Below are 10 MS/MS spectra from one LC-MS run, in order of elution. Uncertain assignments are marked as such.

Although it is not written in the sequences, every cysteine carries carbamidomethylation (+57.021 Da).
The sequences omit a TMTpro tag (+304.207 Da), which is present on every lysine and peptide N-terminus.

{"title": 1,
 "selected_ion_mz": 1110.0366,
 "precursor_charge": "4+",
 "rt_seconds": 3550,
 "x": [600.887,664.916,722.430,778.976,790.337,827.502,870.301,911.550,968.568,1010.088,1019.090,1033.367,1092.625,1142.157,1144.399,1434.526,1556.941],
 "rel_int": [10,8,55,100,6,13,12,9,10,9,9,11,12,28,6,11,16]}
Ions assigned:
870.301	y6
1033.367	y7
1434.526	y11
600.887	b5²⁺
664.916	b6²⁺
722.430	b7²⁺
1556.941	b8
778.976	b8²⁺
827.502	b9²⁺
911.550	b11²⁺
968.568	b12²⁺
1019.090	b13²⁺
1092.625	b14²⁺
1142.157	b15²⁺
1144.399	y8-NH3
1010.088	b13-H2O²⁺
First choice: KHQVVQDLPPANTFVGTGDTTSTGSEQYSDY[Phospho]SYR (0.50); or KHQVVQDLPPANTFVGTGDTTSTGSEQYSDYSY[Phospho]R (0.25); or KHQVVQDLPPANTFVGTGDTTSTGSEQY[Phospho]SDYSYR (0.10)
Localization is not certain.
Source protein: Protocadherin-1 (PCDH1, Q08174)

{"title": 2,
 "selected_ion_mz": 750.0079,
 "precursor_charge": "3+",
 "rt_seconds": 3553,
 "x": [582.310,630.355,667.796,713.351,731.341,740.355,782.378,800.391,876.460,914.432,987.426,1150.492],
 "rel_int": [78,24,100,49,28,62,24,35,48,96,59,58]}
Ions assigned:
630.355	y5
987.426	y7
1150.492	y8
667.796	y10²⁺
713.351	b3
800.391	b4
914.432	b5
782.378	b4-H2O
First choice: NYMSNPSYNY[Phospho]EIVNR (0.95)
Matched intensity: 67%
Cleavages seen: 6 of 14
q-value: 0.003
Source protein: Cytoplasmic dynein 1 heavy chain 1 (DYNC1H1, Q14204)

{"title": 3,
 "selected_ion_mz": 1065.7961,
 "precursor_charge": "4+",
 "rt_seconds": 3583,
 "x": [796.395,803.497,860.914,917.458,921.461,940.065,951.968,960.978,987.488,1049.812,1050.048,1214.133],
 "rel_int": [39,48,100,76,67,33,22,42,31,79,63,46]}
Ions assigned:
803.497	y9²⁺
940.065	y12²⁺
1214.133	y16²⁺
921.461	b5
796.395	b11²⁺
860.914	b12²⁺
917.458	b13²⁺
960.978	b14²⁺
951.968	b14-H2O²⁺
987.488	b15-H2O²⁺
First choice: SREEDPTLTEEEISAM[Oxidation]Y[Phospho]SSVNKPGQLVNK (0.80); or SREEDPTLTEEEISAMY[Phospho]SSVNKP[Oxidation]GQLVNK (0.05)
Localization is not certain.
Source protein: Phosphoprotein associated with glycosphingolipid-enriched microdomains 1 (PAG1, Q9NWQ8)

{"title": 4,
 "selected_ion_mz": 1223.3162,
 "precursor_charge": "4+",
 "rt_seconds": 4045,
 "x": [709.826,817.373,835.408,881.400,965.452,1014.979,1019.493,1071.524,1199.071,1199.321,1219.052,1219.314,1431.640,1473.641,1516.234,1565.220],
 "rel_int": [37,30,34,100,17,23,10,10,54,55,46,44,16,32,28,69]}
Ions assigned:
1473.641	y11
1431.640	y23²⁺
1565.220	y26²⁺
835.408	b5
1019.493	b7
709.826	b10²⁺
817.373	b12²⁺
881.400	b13²⁺
965.452	b15²⁺
1014.979	b16²⁺
1071.524	b17²⁺
1219.052	prec-NH3⁴⁺
1219.314	prec-NH3⁴⁺ 13C
First choice: ADSQEPSHFDSQQPAVLEEEEVMIAHAHPQEVY[Phospho]NEYVPR (0.30); or ADSQEPSHFDSQQPAVLEEEEVMIAHAHPQEVYNEY[Phospho]VPR (0.25)
Localization is not certain.

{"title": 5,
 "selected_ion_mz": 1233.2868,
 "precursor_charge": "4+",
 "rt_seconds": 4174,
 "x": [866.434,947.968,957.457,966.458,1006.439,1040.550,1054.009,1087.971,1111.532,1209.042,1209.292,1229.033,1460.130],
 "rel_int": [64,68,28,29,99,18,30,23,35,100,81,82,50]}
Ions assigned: no ion series assigned
First choice: unknown

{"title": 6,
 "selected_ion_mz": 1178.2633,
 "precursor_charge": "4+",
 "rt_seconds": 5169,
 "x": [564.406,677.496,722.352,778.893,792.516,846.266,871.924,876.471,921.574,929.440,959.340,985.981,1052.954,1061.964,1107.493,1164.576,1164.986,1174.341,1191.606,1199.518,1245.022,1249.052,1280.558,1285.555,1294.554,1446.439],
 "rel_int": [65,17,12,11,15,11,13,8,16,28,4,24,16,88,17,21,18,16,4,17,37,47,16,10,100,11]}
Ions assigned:
564.406	y2
677.496	y3
792.516	y4
1164.576	y6
1061.964	y15²⁺
1191.606	b8
722.352	b10²⁺
778.893	b11²⁺
871.924	b13²⁺
929.440	b14²⁺
985.981	b15²⁺
1107.493	b16²⁺
1245.022	b18²⁺
1294.554	b19²⁺
1052.954	y15-H2O²⁺
1285.555	b19-H2O²⁺
First choice: SLEELADEHDLGEDIY[Phospho]DCVPCEDGGDDIY[Phospho]EDIIK (0.90)
Matched intensity: 74%
Cleavages seen: 13 of 33
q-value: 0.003
Source protein: Guanine nucleotide exchange factor VAV2 (VAV2, P52735)

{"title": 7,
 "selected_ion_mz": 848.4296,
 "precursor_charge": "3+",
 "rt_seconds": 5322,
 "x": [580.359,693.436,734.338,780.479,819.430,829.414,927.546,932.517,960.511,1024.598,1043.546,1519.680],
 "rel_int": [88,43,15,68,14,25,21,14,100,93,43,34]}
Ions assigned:
580.359	y2
693.436	y3
780.479	y4
927.546	y5
1024.598	y6
734.338	b3
960.511	b5
1519.680	b9
829.414	b4-H2O
1043.546	b6-H2O
932.517	a5
First choice: Y[Phospho]VSLITSY[Phospho]QPFSLEK (0.60); or Y[Phospho]VSLITS[Phospho]YQPFSLEK (0.25); or Y[Phospho]VSLIT[Phospho]SYQPFSLEK (0.15)
Localization is not certain.
Source protein: Interferon gamma receptor 1 (IFNGR1, P15260)

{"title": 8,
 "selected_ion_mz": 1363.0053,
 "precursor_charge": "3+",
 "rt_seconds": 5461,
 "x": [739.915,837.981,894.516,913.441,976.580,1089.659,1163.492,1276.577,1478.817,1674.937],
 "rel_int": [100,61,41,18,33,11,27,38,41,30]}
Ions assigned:
976.580	y6
1089.659	y7
1478.817	y10
739.915	y10²⁺
1674.937	y12
837.981	y12²⁺
894.516	y13²⁺
1163.492	b8
1276.577	b9
First choice: Y[Phospho]SSDPTGALTEDSIDDTFLPVPEYINQSVPK (0.60)

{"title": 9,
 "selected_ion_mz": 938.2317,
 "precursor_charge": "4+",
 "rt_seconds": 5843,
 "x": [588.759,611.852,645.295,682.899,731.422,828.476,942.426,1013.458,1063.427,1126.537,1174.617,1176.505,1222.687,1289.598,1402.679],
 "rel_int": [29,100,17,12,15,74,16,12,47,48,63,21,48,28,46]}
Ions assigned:
731.422	y7
828.476	y8
1222.687	y12
611.852	y12²⁺
1174.617	y23²⁺
1063.427	b6
1176.505	b7
1289.598	b8
1402.679	b9
First choice: TPSDY[Phospho]DLLIPPLGEDAFDALPPSLPPPPPPAR (0.60)

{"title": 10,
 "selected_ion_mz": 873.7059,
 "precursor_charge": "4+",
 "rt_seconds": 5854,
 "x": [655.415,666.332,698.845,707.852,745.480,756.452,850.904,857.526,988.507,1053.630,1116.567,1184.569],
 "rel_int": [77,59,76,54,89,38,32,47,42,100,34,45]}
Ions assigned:
655.415	y3
756.452	y4
1053.630	y7
745.480	b4
988.507	b5
1116.567	b6
First choice: VDLIY[Phospho]QNTTAMTIYENLAPVTTFGK (0.90)
Matched intensity: 55%
Cleavages seen: 6 of 24
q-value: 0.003
Source protein: Receptor-type tyrosine-protein phosphatase eta (PTPRJ, Q12913)

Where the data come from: Organism: Homo sapiens. Phosphoproteomics study of how lung adenocarcinoma cells with ROS1 fusions adapt their signalling shortly after ALK/ROS1 kinase inhibition, focusing on Mig6 and EGFR feedback. Patient-derived ROS1 fusion cells (Cuto28) were treated with DMSO, afatinib, crizotinib or entrectinib, alone or combined with afatinib, in triplicate. The samples were TMT-multiplexed with a pooled boosting channel and profiled for tyrosine and global phosphorylation. The proteins were cleaved with trypsin. Acquired on Q Exactive.